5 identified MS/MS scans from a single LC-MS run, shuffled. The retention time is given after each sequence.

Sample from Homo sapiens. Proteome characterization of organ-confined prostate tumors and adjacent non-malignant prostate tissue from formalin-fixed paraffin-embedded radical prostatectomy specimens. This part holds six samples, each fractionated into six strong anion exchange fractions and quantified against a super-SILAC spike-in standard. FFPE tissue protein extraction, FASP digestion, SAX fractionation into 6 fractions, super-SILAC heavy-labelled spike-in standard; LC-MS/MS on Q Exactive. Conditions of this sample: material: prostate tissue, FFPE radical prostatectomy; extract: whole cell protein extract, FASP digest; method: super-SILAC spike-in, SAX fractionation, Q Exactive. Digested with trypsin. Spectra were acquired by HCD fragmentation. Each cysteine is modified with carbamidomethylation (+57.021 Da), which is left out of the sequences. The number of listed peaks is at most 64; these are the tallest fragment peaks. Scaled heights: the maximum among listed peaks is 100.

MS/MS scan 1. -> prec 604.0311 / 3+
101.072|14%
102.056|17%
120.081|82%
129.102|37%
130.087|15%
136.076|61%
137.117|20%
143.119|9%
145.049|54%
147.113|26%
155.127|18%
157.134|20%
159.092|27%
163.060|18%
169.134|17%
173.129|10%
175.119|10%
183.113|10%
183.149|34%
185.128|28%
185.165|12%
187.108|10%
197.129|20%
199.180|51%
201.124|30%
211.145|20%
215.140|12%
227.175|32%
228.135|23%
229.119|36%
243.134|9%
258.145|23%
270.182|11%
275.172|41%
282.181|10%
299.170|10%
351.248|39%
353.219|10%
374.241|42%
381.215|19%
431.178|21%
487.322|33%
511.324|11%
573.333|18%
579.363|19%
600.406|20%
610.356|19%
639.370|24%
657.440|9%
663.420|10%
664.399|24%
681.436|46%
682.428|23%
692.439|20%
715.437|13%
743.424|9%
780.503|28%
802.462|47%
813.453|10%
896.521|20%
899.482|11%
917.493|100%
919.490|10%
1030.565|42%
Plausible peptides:
- QIGVLLGVLDSDIIVQK (0.99)
Ions assigned: 101.072 a1 | 129.102 y1-18 | 130.087 y1-17 | 147.113 y1 | 258.145 y2-17 | 270.182 internal IGV | 275.172 y2 | 299.170 b3 | 374.241 y3 | 381.215 b4-17 | 431.178 internal LDSD | 487.322 y4 | 511.324 b5 | 600.406 y5 | 663.420 b7-18 | 664.399 b7-17 | 681.436 b7 | 715.437 y6 | 780.503 b8 | 802.462 y7 | 899.482 y8-18 | 917.493 y8 | 1030.565 y9
Elution time: 205.3 minutes

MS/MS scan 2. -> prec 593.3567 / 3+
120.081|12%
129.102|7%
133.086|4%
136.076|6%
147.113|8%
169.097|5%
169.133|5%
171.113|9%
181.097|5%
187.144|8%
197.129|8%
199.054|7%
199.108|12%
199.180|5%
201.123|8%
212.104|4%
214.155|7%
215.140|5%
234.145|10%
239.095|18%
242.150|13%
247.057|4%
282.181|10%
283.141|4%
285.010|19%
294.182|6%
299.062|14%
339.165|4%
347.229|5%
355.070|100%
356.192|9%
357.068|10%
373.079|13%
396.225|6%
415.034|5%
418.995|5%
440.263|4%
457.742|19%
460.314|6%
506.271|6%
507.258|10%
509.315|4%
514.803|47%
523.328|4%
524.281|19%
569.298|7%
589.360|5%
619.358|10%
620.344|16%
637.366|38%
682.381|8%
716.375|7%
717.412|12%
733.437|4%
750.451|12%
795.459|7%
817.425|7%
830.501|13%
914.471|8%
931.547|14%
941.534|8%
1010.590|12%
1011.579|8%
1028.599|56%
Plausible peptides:
- QLNPALIPTLQELLSK (0.99)
Ions assigned: 129.102 y1-18 | 147.113 y1 | 169.097 internal PA | 171.113 internal PT-28 | 181.097 internal PT-18 | 187.144 internal TL-28 | 197.129 internal TL-18 | 199.108 internal PT | 201.123 internal LS | 212.104 internal NP | 214.155 a2 | 215.140 internal TL | 234.145 y2 | 242.150 b2 | 282.181 internal PAL | 283.141 internal NPA | 339.165 b3-17 | 347.229 y3 | 356.192 b3 | 396.225 internal LNPA | 460.314 y4 | 506.271 b5-18 | 507.258 b5-17 | 514.803 y9^2 | 524.281 b5 | 589.360 y5 | 619.358 b6-18 | 620.344 b6-17 | 637.366 b6 | 682.381 internal PTLQEL | 717.412 y6 | 750.451 b7 | 830.501 y7 | 931.547 y8 | 1010.590 y9-18 | 1011.579 y9-17 | 1028.599 y9
Elution time: 197.4 minutes

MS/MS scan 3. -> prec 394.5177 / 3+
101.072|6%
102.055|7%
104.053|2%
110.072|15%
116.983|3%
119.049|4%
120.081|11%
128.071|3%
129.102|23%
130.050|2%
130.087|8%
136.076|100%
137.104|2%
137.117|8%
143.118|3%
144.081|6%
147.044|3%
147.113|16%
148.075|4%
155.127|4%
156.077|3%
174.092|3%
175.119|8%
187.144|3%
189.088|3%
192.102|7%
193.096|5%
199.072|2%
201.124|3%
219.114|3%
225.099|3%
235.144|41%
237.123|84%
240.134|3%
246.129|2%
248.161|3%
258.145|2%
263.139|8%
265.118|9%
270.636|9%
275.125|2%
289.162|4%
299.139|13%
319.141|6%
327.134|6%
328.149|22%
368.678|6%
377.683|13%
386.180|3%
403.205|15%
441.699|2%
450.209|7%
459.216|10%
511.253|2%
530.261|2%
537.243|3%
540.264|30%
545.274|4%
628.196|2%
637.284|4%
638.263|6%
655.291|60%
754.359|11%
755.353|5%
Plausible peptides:
- TYYVN(deam)HNNR (0.99)
Ions assigned: 110.072 H immonium | 136.076 Y immonium | 175.119 y1 | 235.144 internal YV-28 | 237.123 a2 | 263.139 internal YV | 265.118 b2 | 270.636 y4^2 | 289.162 y2 | 299.139 internal YY-28 | 327.134 internal YY | 328.149 y5^2 | 377.683 y6^2 | 386.180 y3-17 | 403.205 y3 | 459.216 y7^2 | 540.264 y4 | 638.263 y5-17 | 655.291 y5 | 754.359 y6
Elution time: 24.6 minutes

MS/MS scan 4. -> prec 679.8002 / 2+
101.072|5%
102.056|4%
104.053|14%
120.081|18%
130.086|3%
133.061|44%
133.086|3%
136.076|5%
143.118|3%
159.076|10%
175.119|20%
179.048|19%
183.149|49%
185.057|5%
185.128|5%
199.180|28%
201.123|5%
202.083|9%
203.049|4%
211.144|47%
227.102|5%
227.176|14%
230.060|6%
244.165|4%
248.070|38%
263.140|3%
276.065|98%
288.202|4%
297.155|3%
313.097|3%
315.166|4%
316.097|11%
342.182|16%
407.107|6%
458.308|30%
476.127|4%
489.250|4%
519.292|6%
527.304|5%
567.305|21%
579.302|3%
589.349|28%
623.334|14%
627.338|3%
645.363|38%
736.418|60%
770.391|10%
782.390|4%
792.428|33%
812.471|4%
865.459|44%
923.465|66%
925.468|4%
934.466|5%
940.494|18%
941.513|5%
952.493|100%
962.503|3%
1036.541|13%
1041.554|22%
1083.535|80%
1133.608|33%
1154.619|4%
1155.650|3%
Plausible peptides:
- N(deam)CMSEFMGLIR (0.99)
Ions assigned: 102.056 E immonium | 104.053 M immonium | 120.081 F immonium | 175.119 y1 | 199.180 internal LI-28 | 227.176 internal LI | 248.070 a2 | 276.065 b2 | 288.202 y2 | 407.107 b3 | 458.308 y4 | 476.127 b4-18 | 589.349 y5 | 736.418 y6 | 865.459 y7 | 952.493 y8 | 1083.535 y9
Elution time: 174.9 minutes

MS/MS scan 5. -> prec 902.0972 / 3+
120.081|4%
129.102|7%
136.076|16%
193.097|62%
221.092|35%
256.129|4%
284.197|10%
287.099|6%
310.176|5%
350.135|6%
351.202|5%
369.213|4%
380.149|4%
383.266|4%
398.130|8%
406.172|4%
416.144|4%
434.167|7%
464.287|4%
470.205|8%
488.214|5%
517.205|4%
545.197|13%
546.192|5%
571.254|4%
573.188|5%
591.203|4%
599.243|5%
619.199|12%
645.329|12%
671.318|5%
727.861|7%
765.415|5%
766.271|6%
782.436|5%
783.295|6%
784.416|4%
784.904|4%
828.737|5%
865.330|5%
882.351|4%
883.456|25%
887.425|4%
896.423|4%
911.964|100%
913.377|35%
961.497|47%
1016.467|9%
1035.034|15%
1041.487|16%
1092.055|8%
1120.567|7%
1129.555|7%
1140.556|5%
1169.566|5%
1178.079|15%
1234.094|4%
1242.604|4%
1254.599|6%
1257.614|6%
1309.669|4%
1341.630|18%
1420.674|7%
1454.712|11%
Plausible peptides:
- GYEN(deam)GNFVGPTIISNVKPNMTCYK (0.99)
Ions assigned: 120.081 F immonium | 129.102 y1-18 | 136.076 Y immonium | 193.097 a2 | 221.092 b2 | 256.129 internal GPT | 287.099 internal N(deam)GN | 310.176 y2 | 350.135 b3 | 369.213 internal GPTI | 416.144 internal EN(deam)GN | 434.167 internal N(deam)GNF | 470.205 y3 | 571.254 y4 | 619.199 b6-17 | 671.318 y11^2 | 727.861 y12^2 | 766.271 b7-17 | 783.295 b7 | 828.737 y22^3 | 865.330 b8-17 | 883.456 y15^2 | 896.423 p-17^3 | 911.964 y16^2 | 961.497 y17^2 | 1035.034 y18^2 | 1041.487 y8 | 1092.055 y19^2 | 1120.567 y20^2 | 1140.556 y9 | 1169.566 y21-17^2 | 1178.079 y21^2 | 1234.094 y22-17^2 | 1242.604 y22^2 | 1254.599 y10 | 1341.630 y11 | 1454.712 y12
Elution time: 128.4 minutes